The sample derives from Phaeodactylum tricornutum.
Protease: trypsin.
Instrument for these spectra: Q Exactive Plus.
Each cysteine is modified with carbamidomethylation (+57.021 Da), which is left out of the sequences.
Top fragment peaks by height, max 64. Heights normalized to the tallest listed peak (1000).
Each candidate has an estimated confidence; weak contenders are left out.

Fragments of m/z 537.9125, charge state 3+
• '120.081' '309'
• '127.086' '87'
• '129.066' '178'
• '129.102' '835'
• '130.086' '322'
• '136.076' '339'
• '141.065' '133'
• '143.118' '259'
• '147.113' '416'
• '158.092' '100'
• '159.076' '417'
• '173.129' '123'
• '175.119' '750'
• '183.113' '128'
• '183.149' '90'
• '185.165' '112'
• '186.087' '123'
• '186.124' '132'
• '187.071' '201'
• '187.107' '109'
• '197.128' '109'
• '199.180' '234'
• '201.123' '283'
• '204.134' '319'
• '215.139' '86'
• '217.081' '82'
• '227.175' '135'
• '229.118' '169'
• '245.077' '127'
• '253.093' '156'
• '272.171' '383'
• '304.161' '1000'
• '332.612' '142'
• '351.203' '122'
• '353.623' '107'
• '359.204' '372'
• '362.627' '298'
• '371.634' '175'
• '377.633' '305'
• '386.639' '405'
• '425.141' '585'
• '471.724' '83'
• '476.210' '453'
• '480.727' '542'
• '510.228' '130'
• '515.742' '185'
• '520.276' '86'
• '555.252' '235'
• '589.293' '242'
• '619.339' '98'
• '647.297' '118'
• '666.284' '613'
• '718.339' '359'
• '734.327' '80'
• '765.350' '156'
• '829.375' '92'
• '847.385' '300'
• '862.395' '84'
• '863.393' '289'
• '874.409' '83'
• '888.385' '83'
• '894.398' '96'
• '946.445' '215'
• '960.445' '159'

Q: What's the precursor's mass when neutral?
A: 1610.716 Da, from (m/z − 1.00728) × 3.

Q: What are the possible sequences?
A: HDGDIQVEELGDER (secure)

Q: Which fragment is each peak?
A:
mz,ion
175.12,y1
304.16,y2
476.21,y4
589.29,y5
718.34,y6
847.39,y7
946.45,y8
253.09,b2
425.14,b4
666.28,b6
765.35,b7
894.40,b8
158.09,y1-NH3
829.38,y7-H2O

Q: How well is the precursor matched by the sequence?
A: The computed m/z is 537.9130; the error is therefore -1.0 ppm.